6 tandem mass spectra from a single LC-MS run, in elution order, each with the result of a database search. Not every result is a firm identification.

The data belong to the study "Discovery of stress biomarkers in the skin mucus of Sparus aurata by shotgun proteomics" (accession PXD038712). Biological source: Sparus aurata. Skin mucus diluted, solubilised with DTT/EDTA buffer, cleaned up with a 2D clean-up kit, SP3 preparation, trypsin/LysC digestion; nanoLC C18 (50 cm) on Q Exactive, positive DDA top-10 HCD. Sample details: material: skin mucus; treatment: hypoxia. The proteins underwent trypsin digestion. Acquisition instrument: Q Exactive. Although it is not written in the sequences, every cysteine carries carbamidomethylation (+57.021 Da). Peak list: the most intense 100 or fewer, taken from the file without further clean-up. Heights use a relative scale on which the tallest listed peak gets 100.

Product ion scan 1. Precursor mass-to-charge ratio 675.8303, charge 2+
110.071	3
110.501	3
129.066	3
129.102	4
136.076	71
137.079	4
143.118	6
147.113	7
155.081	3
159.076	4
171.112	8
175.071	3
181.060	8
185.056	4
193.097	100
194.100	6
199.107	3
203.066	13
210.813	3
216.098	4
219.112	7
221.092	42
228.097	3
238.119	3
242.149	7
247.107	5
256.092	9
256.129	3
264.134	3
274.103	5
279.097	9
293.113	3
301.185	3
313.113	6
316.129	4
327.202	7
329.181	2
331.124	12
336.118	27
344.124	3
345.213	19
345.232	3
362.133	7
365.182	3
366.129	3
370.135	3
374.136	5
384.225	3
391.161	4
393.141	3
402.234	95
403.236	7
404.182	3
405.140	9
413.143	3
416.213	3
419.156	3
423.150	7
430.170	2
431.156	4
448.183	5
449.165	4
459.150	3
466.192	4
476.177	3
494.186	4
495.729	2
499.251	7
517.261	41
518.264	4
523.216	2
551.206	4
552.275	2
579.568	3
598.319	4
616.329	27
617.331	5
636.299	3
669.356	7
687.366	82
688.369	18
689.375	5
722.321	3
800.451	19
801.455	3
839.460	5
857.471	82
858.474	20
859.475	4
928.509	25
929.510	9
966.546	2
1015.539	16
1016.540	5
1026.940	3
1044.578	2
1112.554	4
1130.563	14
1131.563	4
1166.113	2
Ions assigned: y1 = 147.113; y3 = 345.213; y4 = 402.234; y5 = 517.261; y6 = 616.329; y7 = 687.366; y8 = 800.451; y9 = 857.471; y10 = 928.509; y11 = 1015.539; y12 = 1130.563; b2 = 221.092; b3 = 336.118; b4 = 423.150; b5 = 494.186; b6 = 551.206; y1-H2O = 129.102; y3-H2O = 327.202; y4-H2O = 384.225; y5-H2O = 499.251; y6-H2O = 598.319; y7-H2O = 669.356; y9-H2O = 839.460; y12-H2O = 1112.554; b4-H2O = 405.140; b5-H2O = 476.177; a2 = 193.097; a5 = 466.192; a6 = 523.216; internal AG = 129.066; internal GI-CO = 143.118; internal GP = 155.081; internal SA = 159.076; internal GI = 171.112; internal DS-CO = 175.071; internal DS-H2O = 185.056; internal PT = 199.107; internal DS = 203.066; internal SAG = 216.098; internal GPT-H2O = 238.119; internal AGI = 242.149; internal DSA-H2O = 256.092; internal GPT = 256.129; internal DSA = 274.103; internal YD = 279.097; internal SAGI = 329.181; internal DSAG = 331.124; internal YDS = 366.129; imm(Y) = 136.076; imm(Y) iso1 = 137.079; a2 iso1 = 194.100; y4 iso1 = 403.236; y5 iso1 = 518.264; y6 iso1 = 617.331; y7 iso1 = 688.369; y7 iso2 = 689.375; y8 iso1 = 801.455; y9 iso1 = 858.474; y9 iso2 = 859.475; y10 iso1 = 929.510; y11 iso1 = 1016.540; y12 iso1 = 1131.563
Sequences that fit:
  GYDSAGIAVDGPTK - 99%

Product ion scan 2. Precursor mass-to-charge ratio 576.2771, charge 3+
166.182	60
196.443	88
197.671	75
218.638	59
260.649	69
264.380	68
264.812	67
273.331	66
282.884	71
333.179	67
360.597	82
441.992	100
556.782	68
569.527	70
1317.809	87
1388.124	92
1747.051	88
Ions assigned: y3 = 333.179; y9^2 = 556.782
Sequences that fit:
  EQVEEINELFYDAK - 60%

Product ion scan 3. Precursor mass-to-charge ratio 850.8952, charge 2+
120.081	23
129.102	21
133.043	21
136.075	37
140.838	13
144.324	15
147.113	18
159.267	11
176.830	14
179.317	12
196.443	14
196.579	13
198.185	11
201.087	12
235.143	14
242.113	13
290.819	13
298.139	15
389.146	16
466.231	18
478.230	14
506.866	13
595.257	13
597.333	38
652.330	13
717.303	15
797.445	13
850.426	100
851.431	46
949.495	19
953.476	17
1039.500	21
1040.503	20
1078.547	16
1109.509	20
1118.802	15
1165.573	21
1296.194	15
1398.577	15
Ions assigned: y1 = 147.113; y4 = 466.231; y6 = 652.330; y9 = 949.495; y10 = 1078.547; y11 = 1165.573; b3 = 389.146; y1-H2O = 129.102; imm(F) = 120.081; imm(C(cam)) = 133.043
Sequences that fit:
  IDCFSEVPTSVFGDK - 99%

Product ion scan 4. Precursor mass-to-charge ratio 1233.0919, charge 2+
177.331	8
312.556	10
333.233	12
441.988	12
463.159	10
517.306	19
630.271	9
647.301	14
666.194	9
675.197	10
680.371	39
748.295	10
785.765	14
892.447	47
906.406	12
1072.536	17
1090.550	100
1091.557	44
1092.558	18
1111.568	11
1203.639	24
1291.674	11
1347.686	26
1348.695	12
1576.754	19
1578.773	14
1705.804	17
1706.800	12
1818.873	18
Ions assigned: y5 = 517.306; y6 = 680.371; y8 = 892.447; y10 = 1090.550; y11 = 1203.639; y13 = 1347.686; y15 = 1576.754; y16 = 1705.804; y17 = 1818.873; b7 = 647.301; y10-H2O = 1072.536; b7-NH3 = 630.271; y10 iso1 = 1091.557; y10 iso2 = 1092.558; y13 iso1 = 1348.695; y16 iso1 = 1706.800
Sequences that fit:
  SSSTGNLLENDGSLPTPDYGLTAR - 90%

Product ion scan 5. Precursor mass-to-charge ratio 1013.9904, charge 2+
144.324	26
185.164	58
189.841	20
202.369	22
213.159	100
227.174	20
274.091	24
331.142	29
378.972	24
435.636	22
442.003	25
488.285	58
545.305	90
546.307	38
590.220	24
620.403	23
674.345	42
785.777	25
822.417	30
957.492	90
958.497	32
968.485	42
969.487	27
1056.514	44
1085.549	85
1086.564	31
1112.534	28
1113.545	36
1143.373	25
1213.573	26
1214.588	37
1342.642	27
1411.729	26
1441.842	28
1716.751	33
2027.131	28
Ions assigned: y4 = 488.285; y5 = 545.305; y6 = 674.345; y8 = 968.485; y10 = 1112.534; y11 = 1213.573; b2 = 213.159; b17-NH3 = 1716.751; a2 = 185.164; y5 iso1 = 546.307; y8 iso1 = 969.487; y10 iso1 = 1113.545
Sequences that fit:
  IVVGSDDQTGSFFEGPPFK - 90%

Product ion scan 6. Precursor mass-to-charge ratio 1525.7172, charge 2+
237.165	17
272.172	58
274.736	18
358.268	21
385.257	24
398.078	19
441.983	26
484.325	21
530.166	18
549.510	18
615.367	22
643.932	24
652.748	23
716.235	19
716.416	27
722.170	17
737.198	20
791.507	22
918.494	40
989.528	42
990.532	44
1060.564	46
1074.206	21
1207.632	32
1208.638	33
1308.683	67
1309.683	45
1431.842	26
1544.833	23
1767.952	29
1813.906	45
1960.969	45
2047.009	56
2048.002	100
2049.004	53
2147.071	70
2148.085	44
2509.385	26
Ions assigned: y2 = 272.172; y3 = 385.257; y4 = 484.325; y5 = 615.367; y6 = 716.416; y8 = 918.494; y9 = 989.528; y10 = 1060.564; y11 = 1207.632; y12 = 1308.683; y18 = 2047.009; y9 iso1 = 990.532; y11 iso1 = 1208.638; y12 iso1 = 1309.683; y18 iso1 = 2048.002; y18 iso2 = 2049.004
Sequences that fit:
  SLDM[Oxidation]DGNGVVSFEEFVTFAAAMTMVLPR - 90%